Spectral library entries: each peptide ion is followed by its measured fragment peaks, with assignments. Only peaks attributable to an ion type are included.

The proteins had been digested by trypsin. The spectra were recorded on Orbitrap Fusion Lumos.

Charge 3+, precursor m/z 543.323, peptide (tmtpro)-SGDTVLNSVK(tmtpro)
202.082 | 5% = int(NS)
228.134 | 7% = int(LN)
297.155 | 7% = int(LNS-H2O)
305.215 | 14% = tag ion
315.167 | 5% = int(LNS)
392.244 | 4% = b1
449.266 | 3% = b2
451.320 | 100% = y1
550.387 | 31% = y2
564.292 | 41% = b3
637.420 | 20% = y3
647.329 | 24% = b4-H2O
665.341 | 80% = b4
734.438 | 6% = y4-NH3
736.415 | 11% = a5
746.401 | 9% = b5-H2O
751.459 | 13% = y4
764.410 | 66% = b5
847.526 | 3% = y5-NH3
864.537 | 5% = y5
877.495 | 10% = b6
How sure: 0.99

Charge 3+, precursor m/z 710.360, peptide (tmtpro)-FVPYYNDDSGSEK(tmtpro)
136.075 | 33% = immonium Y
305.214 | 10% = tag ion
393.140 | 3% = int(YND)
451.319 | 59% = y1
452.282 | 45% = b1
523.354 | 11% = a2
551.349 | 100% = b2
580.368 | 21% = y2
648.402 | 5% = b3
653.259 | 4% = int(PYYND)
667.392 | 17% = y3
724.415 | 26% = y4
783.470 | 12% = a4
811.461 | 54% = b4
926.476 | 6% = y6
946.532 | 6% = a5
974.534 | 9% = b5
1041.505 | 4% = y7
1155.554 | 3% = y8
How sure: 0.99

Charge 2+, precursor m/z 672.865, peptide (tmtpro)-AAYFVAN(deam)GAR
175.119 | 13% = y1
229.129 | 2% = y2-NH3
244.092 | 1% = int(AN(deam)G)
246.156 | 1% = y2
286.151 | 5% = y3-NH3
303.177 | 100% = y3
305.213 | 4% = tag ion
348.257 | 4% = a1
376.251 | 13% = b1
382.176 | 2% = int(AYF)
400.193 | 7% = y4-H2O
401.177 | 7% = y4-NH3
418.204 | 26% = y4
419.292 | 1% = a2
447.288 | 10% = b2
472.214 | 3% = y5-NH3
481.243 | 1% = int(AYFV)
489.240 | 3% = y5
582.357 | 3% = a3
588.310 | 2% = y6
610.352 | 16% = b3
663.857 | 1% = parent-H2O^2
729.426 | 3% = a4
735.378 | 3% = y7
757.419 | 21% = b4
828.496 | 2% = a5
856.490 | 12% = b5
898.445 | 3% = y8
927.524 | 7% = b6
969.477 | 6% = y9
1042.552 | 11% = b7
1099.567 | 1% = b8
How sure: 0.99

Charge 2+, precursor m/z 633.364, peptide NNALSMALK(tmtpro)
212.066 | 15% = b2-NH3
229.092 | 83% = b2
282.119 | 8% = b3-H2O
283.103 | 21% = b3-NH3
300.129 | 100% = b3
305.213 | 15% = tag ion
396.186 | 4% = b4-NH3
413.213 | 6% = b4
451.318 | 87% = y1
482.234 | 5% = b5-H2O
483.219 | 6% = b5-NH3
564.402 | 70% = y2
635.439 | 64% = y3
766.479 | 36% = y4
853.510 | 70% = y5
966.593 | 18% = y6
1037.631 | 4% = y7
How sure: 0.99